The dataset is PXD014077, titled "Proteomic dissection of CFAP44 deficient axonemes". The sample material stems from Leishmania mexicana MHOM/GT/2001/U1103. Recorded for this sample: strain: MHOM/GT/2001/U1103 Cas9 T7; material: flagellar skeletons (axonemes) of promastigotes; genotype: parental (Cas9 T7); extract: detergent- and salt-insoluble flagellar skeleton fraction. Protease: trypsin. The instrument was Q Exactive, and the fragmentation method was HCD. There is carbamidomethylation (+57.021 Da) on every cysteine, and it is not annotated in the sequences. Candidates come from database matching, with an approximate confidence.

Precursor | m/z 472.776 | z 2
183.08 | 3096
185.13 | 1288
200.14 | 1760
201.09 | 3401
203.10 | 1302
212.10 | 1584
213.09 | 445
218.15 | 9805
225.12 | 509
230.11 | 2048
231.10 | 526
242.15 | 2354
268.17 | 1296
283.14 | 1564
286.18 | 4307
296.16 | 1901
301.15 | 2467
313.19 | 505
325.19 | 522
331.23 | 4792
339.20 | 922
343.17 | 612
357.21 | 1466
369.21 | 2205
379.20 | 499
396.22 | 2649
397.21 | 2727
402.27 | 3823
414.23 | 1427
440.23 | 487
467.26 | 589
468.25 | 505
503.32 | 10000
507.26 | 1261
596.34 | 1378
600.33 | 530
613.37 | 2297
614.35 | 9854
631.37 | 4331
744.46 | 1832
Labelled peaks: 218.15 (y2), 331.23 (y3), 402.27 (y4), 503.32 (y5), 631.37 (y6), 744.46 (y7), 201.09 (b2), 200.14 (y2-H2O), 613.37 (y6-H2O), 614.35 (y6-NH3), 183.08 (b2-H2O), 296.16 (b3-H2O), 286.18 (a3), 185.13 (int. AL), 212.10 (int. QT-H2O), 230.11 (int. QT), 242.15 (int. LQ), 283.14 (int. QTA-H2O), 301.15 (int. QTA), 313.19 (int. ALQ), 357.21 (int. TALA), 414.23 (int. ALQT)
First choice: EALQTALAK [99%]
Modified residues: none; Chemical formula: C41H73N11O14; Calculated mass: 943.5338 Da; Organism: Leishmania mexicana; Precursor neutral mass: 943.537 Da; Order not fixed by the main ion series: E1-A2, A8-K9